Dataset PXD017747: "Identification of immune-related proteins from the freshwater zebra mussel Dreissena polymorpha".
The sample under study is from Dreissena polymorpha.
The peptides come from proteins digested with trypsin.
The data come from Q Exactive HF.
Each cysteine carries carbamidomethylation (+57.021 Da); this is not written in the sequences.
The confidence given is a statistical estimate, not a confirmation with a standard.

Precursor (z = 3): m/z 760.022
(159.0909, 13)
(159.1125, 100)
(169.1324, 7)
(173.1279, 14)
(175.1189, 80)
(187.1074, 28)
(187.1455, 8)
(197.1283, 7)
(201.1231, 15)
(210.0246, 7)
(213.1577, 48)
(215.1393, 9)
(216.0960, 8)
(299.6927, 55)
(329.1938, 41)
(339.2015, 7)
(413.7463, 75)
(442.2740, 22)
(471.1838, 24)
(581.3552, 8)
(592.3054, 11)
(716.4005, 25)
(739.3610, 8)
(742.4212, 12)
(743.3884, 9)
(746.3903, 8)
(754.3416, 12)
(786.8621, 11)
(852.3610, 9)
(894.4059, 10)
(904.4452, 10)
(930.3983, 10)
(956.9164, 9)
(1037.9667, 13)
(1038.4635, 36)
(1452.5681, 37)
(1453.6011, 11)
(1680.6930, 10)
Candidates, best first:
1) SVFDSQTQYQMDIDRLPGR with a sodium ion in place of a proton (+21.982 Da); the site is not settled, low, 40%
Precursor neutral mass: 2277.044 Da
What each peak is: 159.1125 a2; 175.1189 y1; 187.1074 b2; 216.0960 int. SQ; 299.6927 y5(2+); 329.1938 y3; 413.7463 y7(2+); 442.2740 y4; 471.1838 b4; 581.3552 y5-NH3; 592.3054 y10-NH3(2+); 754.3416 precursor-NH3(3+); 904.4452 y15(2+); 1037.9667 y17-NH3(2+); 1452.5681 b12; 1680.6930 b14